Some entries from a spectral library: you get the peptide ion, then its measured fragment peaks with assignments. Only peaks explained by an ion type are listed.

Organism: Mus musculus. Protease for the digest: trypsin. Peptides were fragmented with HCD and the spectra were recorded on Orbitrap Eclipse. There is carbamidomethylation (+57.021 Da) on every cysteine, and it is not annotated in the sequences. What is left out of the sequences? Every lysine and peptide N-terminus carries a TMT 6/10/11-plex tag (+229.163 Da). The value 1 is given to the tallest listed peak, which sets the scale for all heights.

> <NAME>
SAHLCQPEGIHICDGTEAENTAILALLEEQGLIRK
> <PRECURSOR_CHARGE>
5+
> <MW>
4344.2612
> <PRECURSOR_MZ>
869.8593
#m/e	int	label
110.071	0.440	H immonium
230.170	1.000	tag ion
263.152	0.170	b3++
298.212	0.247	internal AIL
317.202	0.141	b1
376.276	0.898	y1
388.239	0.290	b2
399.710	0.169	b5++
463.739	0.270	b6++
497.303	0.179	a3
525.298	0.549	b3
536.837	0.177	y7++
601.358	0.198	y8++
605.298	0.169	b9++
638.382	0.242	b4
657.900	0.393	y9++
714.443	0.387	y10++
714.944	0.434	y10++ 13C
730.369	0.235	b11++
730.870	0.292	b11++ 13C
749.961	0.530	y11++
750.462	0.721	y11++ 13C
806.503	0.529	y12++
807.004	0.668	y12++ 13C
863.045	0.253	y13++
863.546	0.317	y13++ 13C
926.470	0.328	b6
994.969	0.167	b16-NH3++
1067.995	0.164	b17++
1201.706	0.204	y8
1314.792	0.149	y9
1315.793	0.155	y9 13C
1322.669	0.165	b10
1323.673	0.183	b10 13C
$$$$
Certainty: 99%

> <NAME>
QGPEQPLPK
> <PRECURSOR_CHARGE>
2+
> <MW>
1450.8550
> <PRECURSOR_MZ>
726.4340
#m/e	int	label
155.081	0.044	internal GP
183.149	0.030	internal PL-CO
199.108	0.021	internal PE-CO
211.144	0.027	internal PL
227.103	0.058	internal PE
230.170	1.000	tag ion
258.108	0.026	internal EQ
284.124	0.067	internal GPE
330.234	0.238	a1
355.161	0.069	internal PEQ
358.229	0.341	b1
376.276	0.199	y1
387.256	0.020	a2
412.183	0.054	internal GPEQ
415.250	0.220	b2
473.328	0.909	y2
512.303	0.021	b3
586.412	0.045	y3
613.350	0.129	a4
641.345	0.235	b4
683.465	0.182	y4
741.409	0.120	a5
752.377	0.021	b5-NH3
769.403	0.319	b5
794.497	0.043	y5-NH3
866.456	0.058	b6
951.544	0.081	a7
979.539	0.069	b7
1094.636	0.029	y8
$$$$
Certainty: 99%

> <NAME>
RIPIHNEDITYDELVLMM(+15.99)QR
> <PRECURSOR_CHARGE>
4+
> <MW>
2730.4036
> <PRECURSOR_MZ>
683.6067
#m/e	int	label
110.071	0.417	H immonium
136.076	0.265	Y immonium
158.092	0.071	y1-NH3
175.119	0.302	y1
230.170	0.361	tag ion
286.151	0.081	y2-NH3
303.177	0.083	y2
386.215	0.121	y3-CH4SO
386.271	0.104	b1
423.779	0.104	b5++
450.213	0.094	y3
480.801	0.097	b6++
517.255	0.303	y4-CH4SO
545.322	0.109	b7++
581.253	0.216	y4
594.324	0.100	b8-NH3++
602.835	0.972	b8++
603.336	1.000	b8++ 13C
630.339	0.457	y5-CH4SO
659.378	0.193	b9++
659.879	0.217	b9++ 13C
681.497	0.074	a4
694.337	0.231	y5
700.895	0.252	b10-H2O++
701.397	0.299	b10-H2O++ 13C
709.492	0.073	b4
709.898	0.129	b10++
710.401	0.170	b10++ 13C
729.407	0.241	y6-CH4SO
793.405	0.110	y6
848.946	0.361	b12++
849.447	0.594	b12++ 13C
913.467	0.125	b13++
913.968	0.268	b13++ 13C
$$$$
Certainty: 90%
Other contenders: RIPIHNEDITYDELVLM(+15.99)MQR (confidence 10%)